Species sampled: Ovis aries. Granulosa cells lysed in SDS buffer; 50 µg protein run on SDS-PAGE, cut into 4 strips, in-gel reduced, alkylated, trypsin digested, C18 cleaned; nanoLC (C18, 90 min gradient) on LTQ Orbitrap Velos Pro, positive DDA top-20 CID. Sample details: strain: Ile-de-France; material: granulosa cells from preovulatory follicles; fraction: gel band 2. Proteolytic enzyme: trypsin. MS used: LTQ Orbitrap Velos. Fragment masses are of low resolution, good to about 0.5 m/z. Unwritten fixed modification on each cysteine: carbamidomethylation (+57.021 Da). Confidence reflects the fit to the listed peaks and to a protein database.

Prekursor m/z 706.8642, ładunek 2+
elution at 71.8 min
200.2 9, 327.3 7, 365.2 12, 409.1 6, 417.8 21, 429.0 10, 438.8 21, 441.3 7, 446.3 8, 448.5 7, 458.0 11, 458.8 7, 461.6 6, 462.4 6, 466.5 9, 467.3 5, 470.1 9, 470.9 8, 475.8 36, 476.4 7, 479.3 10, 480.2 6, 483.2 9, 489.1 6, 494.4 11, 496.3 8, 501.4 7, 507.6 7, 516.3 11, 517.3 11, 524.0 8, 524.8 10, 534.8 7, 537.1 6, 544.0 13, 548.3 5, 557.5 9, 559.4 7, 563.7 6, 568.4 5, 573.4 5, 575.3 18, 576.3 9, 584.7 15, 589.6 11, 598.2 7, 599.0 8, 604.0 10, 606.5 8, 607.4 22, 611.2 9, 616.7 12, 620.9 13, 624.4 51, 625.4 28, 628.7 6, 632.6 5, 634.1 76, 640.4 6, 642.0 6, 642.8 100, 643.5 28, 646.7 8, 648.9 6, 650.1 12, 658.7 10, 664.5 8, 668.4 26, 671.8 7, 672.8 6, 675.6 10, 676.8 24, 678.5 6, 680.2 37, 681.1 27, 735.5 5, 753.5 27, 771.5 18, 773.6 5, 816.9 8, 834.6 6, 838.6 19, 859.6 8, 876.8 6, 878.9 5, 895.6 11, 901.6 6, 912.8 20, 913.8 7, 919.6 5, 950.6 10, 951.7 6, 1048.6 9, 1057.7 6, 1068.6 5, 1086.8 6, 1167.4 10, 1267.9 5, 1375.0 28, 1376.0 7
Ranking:
1) NIVEILRGDFAK and a calcium ion in place of two protons (+37.947 Da), position not fixed by the fragments	probable, 90%
Neutral mass: 1411.714 Da
Assignments: 200.2: a2 or y2-H2O, 327.3: b3, 365.2: y3, 476.4: b4-H2O, 494.4: b4, 537.1: y5, 544.0: y9^2+, 607.4: b5, 634.1: b11^2+, 650.1: y11^2+, 901.6: y8-H2O, 919.6: y8, 1048.6: b9, 1068.6: y9-H2O